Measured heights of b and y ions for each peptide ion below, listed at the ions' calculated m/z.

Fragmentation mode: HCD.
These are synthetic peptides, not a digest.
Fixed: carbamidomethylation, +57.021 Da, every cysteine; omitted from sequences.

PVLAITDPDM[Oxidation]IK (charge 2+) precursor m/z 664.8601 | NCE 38
```text
mz[1132.592]=6 "y10"
mz[1019.508]=8 "y9"
mz[948.471]=6 "y8"
mz[922.488]=2 "b9"
mz[835.387]=11 "y7"
mz[734.339]=4 "y6"
mz[619.312]=60 "y5"
mz[522.259]=3 "y4"
mz[407.232]=10 "y3"
mz[381.250]=27 "b4"
mz[310.213]=46 "b3"
mz[260.197]=4 "y2"
mz[197.128]=100 "b2"
mz[147.113]=18 "y1"
```

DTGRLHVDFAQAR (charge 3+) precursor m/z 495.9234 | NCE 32
```text
mz[1056.558]=1 "y9"
mz[943.474]=1 "y8"
mz[894.443]=4 "b8"
mz[806.416]=27 "y7"
mz[779.416]=2 "b7"
mz[707.347]=100 "y6"
mz[685.868]=6 "y12++"
mz[680.347]=59 "b6"
mz[656.326]=1 "b12++"
mz[635.344]=36 "y11++"
mz[620.807]=1 "b11++"
mz[606.833]=1 "y10++"
mz[592.320]=65 "y5"
mz[556.778]=5 "b10++"
mz[543.289]=13 "b5"
mz[528.783]=2 "y9++"
mz[521.259]=6 "b9++"
mz[472.241]=5 "y8++"
mz[447.725]=51 "b8++"
mz[445.252]=34 "y4"
mz[430.204]=10 "b4"
mz[403.711]=1 "y7++"
mz[390.212]=26 "b7++"
mz[374.215]=16 "y3"
mz[340.677]=63 "b6++"
mz[296.664]=2 "y5++"
mz[246.156]=5 "y2"
mz[217.082]=6 "b2"
mz[175.119]=13 "y1"
```

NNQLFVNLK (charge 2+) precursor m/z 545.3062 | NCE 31
```text
mz[861.519]=30 "y7"
mz[733.461]=84 "y6"
mz[620.377]=100 "y5"
mz[617.304]=1 "b5"
mz[488.285]=7 "y8++"
mz[473.308]=51 "y4"
mz[470.236]=8 "b4"
mz[374.240]=39 "y3"
mz[357.152]=32 "b3"
mz[310.692]=2 "y5++"
mz[260.197]=13 "y2"
mz[229.093]=32 "b2"
mz[147.113]=18 "y1"
```